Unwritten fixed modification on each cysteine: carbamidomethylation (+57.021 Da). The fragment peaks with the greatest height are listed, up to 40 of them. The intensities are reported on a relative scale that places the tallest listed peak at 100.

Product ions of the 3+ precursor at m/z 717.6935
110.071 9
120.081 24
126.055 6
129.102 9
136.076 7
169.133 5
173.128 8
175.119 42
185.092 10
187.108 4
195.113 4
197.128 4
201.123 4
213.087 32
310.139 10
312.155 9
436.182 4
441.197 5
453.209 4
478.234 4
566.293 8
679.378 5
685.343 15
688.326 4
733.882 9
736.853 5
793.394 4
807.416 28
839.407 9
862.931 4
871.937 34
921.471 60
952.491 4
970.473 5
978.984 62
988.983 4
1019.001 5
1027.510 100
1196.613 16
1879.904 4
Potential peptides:
1) PPDVEFNRPFLCILYDR	high
Modified residues: only the fixed ones
Monoisotopic mass: 2150.0619 Da
Precursor mass error: -1.5 ppm
Matched intensity: 90%
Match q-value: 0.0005
Source protein: Alpha-1-antiproteinase (SERPINA1, P34955)
Location: 383-399
Protein's organism: Bos taurus
Precursor neutral mass: 2150.059 Da
What each peak is: 120.081 is Imm-F, 136.076 is Imm-Y, 175.119 is y1, 185.092 is internal PD-CO, 195.113 is b2, 213.087 is internal PD, 310.139 is b3, 312.155 is internal PDV, 436.182 is y3-NH3, 441.197 is internal PDVE, 453.209 is y3, 478.234 is b8 2+, 566.293 is y4, 679.378 is y5, 685.343 is y16 3+, 733.882 is y11 2+, 736.853 is b12 2+, 793.394 is b13 2+, 807.416 is y12 2+, 839.407 is y6, 862.931 is y13-H2O 2+, 871.937 is y13 2+, 921.471 is y14 2+, 952.491 is y7, 970.473 is y15-NH3 2+, 978.984 is y15 2+, 988.983 is b16 2+, 1019.001 is y16-NH3 2+, 1027.510 is y16 2+, 1196.613 is y9

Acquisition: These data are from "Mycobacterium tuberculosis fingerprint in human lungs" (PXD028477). Organisms in this study: Homo sapiens and Mycobacterium tuberculosis H37Rv. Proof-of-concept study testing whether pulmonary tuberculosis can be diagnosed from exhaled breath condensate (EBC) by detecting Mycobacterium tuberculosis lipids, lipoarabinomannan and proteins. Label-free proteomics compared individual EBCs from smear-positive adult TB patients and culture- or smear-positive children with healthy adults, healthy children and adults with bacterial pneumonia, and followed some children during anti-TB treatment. The sample: material: exhaled breath condensate; extract: total protein, trypsin digest. enzyme=trypsin. Run on Q Exactive HF-X.